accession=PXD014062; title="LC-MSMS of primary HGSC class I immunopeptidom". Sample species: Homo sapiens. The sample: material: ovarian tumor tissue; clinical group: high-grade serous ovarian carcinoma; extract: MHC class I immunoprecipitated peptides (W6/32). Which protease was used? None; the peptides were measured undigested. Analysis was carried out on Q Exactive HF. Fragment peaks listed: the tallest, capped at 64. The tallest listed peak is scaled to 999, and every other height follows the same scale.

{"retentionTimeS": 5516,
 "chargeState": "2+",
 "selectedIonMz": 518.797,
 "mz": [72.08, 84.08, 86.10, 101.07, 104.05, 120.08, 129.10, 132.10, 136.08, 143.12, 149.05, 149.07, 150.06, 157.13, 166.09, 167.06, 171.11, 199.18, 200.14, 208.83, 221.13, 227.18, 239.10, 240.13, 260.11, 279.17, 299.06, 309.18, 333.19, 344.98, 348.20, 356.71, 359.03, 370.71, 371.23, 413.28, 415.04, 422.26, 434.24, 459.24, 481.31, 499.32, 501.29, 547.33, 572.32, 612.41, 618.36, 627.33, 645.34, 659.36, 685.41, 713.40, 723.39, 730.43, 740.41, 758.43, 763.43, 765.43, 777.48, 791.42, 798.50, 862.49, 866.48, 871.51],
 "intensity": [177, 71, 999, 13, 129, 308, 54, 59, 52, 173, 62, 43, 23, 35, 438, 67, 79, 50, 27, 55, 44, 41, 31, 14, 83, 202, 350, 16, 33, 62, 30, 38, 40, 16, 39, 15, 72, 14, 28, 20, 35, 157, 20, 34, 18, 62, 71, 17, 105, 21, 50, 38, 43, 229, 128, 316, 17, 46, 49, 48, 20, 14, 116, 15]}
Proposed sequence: MQKASVLLF (prob. 99%)
Explained intensity: 60%; Cleavages seen: 5 of 8
Fragment annotation:
| m/z | ion |
|---|---|
| 166.09 | y1 |
| 279.17 | y2 |
| 777.48 | y7 |
| 260.11 | b2 |
| 459.24 | b4 |
| 645.34 | b6 |
| 758.43 | b7 |
| 871.51 | b8 |
| 627.33 | b6-H2O |
| 740.41 | b7-H2O |
| 370.71 | b7-H2O^2 |
| 730.43 | a7 |
| 199.18 | int LL-CO |
| 200.14 | int KA |
| 227.18 | int LL |
| 371.23 | int ASVL |
| 413.28 | int SVLL |
| 72.08 | Imm-V |
| 84.08 | Imm-K-NH3 |
| 86.10 | Imm-L/I |
| 101.07 | Imm-Q |
| 104.05 | Imm-M |
| 120.08 | Imm-F |